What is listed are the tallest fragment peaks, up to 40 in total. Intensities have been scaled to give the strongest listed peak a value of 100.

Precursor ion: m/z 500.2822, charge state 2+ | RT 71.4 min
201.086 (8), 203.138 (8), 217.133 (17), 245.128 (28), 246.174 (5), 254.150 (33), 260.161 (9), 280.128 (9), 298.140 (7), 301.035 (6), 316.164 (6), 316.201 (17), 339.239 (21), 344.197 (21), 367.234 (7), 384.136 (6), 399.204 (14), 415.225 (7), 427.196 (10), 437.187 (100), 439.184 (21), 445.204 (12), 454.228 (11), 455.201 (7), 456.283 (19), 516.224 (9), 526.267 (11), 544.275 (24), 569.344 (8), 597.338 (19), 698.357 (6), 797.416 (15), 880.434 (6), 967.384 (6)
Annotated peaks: y2 203.138, y3 260.161, y5 456.283, b2 201.086, b3 298.140, b4 445.204, b5 544.275, b8 797.416, b3-H2O 280.128, b4-H2O 427.196, b5-H2O 526.267, int PVG 254.150, int APF 316.164, int PFV 344.197, int PVGI 367.234, int PFVPVG 597.338
Rank 1: EAPFVPVGIA (confidence 99%)
PTMs: none; Elemental formula: C48H74N10O13; Theoretical neutral mass: 998.5437 Da; Bonds covered: 6 of 9; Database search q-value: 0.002; Protein's organism: Homo sapiens; Order not shown by the fragments: E1-A2, P6-V7, I9-A10

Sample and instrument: Source organism: Homo sapiens. The sample: strain: HEK293T; material: cells; genotype: HER2 and HA-CB2R overexpression. Enzyme used for proteolysis: trypsin. The instrument was Q Exactive, and the fragmentation method was HCD.